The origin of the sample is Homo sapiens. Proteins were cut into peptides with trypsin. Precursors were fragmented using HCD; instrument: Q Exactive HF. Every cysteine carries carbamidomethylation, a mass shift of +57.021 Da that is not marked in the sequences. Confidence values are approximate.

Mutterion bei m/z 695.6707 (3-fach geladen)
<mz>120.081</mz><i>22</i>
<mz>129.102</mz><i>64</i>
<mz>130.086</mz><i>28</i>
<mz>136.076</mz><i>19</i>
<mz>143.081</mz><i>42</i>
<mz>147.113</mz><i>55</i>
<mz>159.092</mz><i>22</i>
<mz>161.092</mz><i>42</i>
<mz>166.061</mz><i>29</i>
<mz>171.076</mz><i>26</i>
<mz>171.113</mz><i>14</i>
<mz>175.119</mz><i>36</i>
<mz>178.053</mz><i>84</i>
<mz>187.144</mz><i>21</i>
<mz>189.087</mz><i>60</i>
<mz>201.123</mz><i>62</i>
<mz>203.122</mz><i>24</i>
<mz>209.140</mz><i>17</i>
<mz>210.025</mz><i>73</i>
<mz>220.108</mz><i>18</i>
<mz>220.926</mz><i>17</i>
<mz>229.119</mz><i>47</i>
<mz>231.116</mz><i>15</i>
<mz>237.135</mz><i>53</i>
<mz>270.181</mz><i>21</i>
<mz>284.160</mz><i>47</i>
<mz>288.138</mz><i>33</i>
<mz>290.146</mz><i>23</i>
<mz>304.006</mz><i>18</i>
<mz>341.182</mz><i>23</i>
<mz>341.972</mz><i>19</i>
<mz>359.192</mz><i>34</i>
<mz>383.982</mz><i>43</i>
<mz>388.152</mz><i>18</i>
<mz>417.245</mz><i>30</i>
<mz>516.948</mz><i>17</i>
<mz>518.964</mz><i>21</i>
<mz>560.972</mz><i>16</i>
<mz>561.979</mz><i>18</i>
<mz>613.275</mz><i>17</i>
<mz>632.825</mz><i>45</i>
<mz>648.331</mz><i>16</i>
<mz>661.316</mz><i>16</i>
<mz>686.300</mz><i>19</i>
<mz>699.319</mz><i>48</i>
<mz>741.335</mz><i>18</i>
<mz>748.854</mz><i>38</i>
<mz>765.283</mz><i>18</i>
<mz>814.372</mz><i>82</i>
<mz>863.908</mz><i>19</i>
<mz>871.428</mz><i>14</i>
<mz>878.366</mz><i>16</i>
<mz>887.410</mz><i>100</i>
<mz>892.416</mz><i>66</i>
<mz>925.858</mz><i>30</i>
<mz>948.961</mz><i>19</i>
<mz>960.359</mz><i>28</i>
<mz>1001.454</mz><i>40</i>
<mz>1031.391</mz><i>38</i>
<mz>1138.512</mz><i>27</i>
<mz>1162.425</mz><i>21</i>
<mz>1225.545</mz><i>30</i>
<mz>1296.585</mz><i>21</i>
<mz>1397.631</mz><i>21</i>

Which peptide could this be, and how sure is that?
STIGVMVTASHNPEEDNGVK
Confidence in the match: very strong, 99%
Runners-up: none in contention

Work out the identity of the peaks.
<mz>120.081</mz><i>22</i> ?
<mz>129.102</mz><i>64</i> y1-H2O
<mz>130.086</mz><i>28</i> y1-NH3
<mz>136.076</mz><i>19</i> ?
<mz>143.081</mz><i>42</i> ?
<mz>147.113</mz><i>55</i> y1
<mz>159.092</mz><i>22</i> ?
<mz>161.092</mz><i>42</i> a2
<mz>166.061</mz><i>29</i> ?
<mz>171.076</mz><i>26</i> b2-H2O
<mz>171.113</mz><i>14</i> internal IG
<mz>175.119</mz><i>36</i> ?
<mz>178.053</mz><i>84</i> ?
<mz>187.144</mz><i>21</i> ?
<mz>189.087</mz><i>60</i> b2
<mz>201.123</mz><i>62</i> internal VT
<mz>203.122</mz><i>24</i> internal VM-CO
<mz>209.140</mz><i>17</i> ?
<mz>210.025</mz><i>73</i> ?
<mz>220.108</mz><i>18</i> ?
<mz>220.926</mz><i>17</i> ?
<mz>229.119</mz><i>47</i> ?
<mz>231.116</mz><i>15</i> internal VM
<mz>237.135</mz><i>53</i> ?
<mz>270.181</mz><i>21</i> internal IGV
<mz>284.160</mz><i>47</i> b3-H2O
<mz>288.138</mz><i>33</i> internal GVM
<mz>290.146</mz><i>23</i> ?
<mz>304.006</mz><i>18</i> ?
<mz>341.182</mz><i>23</i> b4-H2O
<mz>341.972</mz><i>19</i> ?
<mz>359.192</mz><i>34</i> b4
<mz>383.982</mz><i>43</i> ?
<mz>388.152</mz><i>18</i> ?
<mz>417.245</mz><i>30</i> y4
<mz>516.948</mz><i>17</i> ?
<mz>518.964</mz><i>21</i> ?
<mz>560.972</mz><i>16</i> ?
<mz>561.979</mz><i>18</i> ?
<mz>613.275</mz><i>17</i> y11^2
<mz>632.825</mz><i>45</i> ?
<mz>648.331</mz><i>16</i> b13^2
<mz>661.316</mz><i>16</i> y6
<mz>686.300</mz><i>19</i> ?
<mz>699.319</mz><i>48</i> y13^2
<mz>741.335</mz><i>18</i> ?
<mz>748.854</mz><i>38</i> y14^2
<mz>765.283</mz><i>18</i> ?
<mz>814.372</mz><i>82</i> y15^2
<mz>863.908</mz><i>19</i> y16^2
<mz>871.428</mz><i>14</i> ?
<mz>878.366</mz><i>16</i> ?
<mz>887.410</mz><i>100</i> y8
<mz>892.416</mz><i>66</i> y17^2
<mz>925.858</mz><i>30</i> ?
<mz>948.961</mz><i>19</i> y18^2
<mz>960.359</mz><i>28</i> ?
<mz>1001.454</mz><i>40</i> y9
<mz>1031.391</mz><i>38</i> ?
<mz>1138.512</mz><i>27</i> y10
<mz>1162.425</mz><i>21</i> ?
<mz>1225.545</mz><i>30</i> y11
<mz>1296.585</mz><i>21</i> y12
<mz>1397.631</mz><i>21</i> y13